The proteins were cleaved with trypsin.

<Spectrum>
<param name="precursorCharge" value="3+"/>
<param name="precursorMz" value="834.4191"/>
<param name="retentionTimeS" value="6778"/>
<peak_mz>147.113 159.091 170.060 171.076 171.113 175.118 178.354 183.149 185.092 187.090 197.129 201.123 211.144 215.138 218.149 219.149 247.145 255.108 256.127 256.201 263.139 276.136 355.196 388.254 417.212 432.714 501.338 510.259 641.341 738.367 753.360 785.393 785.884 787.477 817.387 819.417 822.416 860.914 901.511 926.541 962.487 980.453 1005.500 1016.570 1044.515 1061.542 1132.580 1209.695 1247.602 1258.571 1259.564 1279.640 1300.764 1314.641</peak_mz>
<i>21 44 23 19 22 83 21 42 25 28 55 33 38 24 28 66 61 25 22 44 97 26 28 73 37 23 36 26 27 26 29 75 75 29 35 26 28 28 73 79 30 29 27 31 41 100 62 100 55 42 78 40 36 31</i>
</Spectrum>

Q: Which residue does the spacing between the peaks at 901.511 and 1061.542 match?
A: The peaks are 160.031 apart, matching cysteine (C) with carbamidomethylation with residue mass 160.031.

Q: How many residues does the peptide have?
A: Residue count: 23.

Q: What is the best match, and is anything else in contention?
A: VFSTPIESTLM(ox)FAC(cam)NGTQIGLAK, confident

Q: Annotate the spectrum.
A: 1061.542 is y_10+; 901.511 is y_9+; 388.254 is y_4+; 219.149 is a_2+; 1132.580 is y_11+; 247.145 is b_2+; 1044.515 is y_10-NH3+; 1279.640 is y_12+; 417.212 is b_4-H2O+; 501.338 is y_5+; 201.123 is y_2-NH3+; 962.487 is b_9+; 787.477 is y_8+; 218.149 is y_2+; 147.113 is y_1+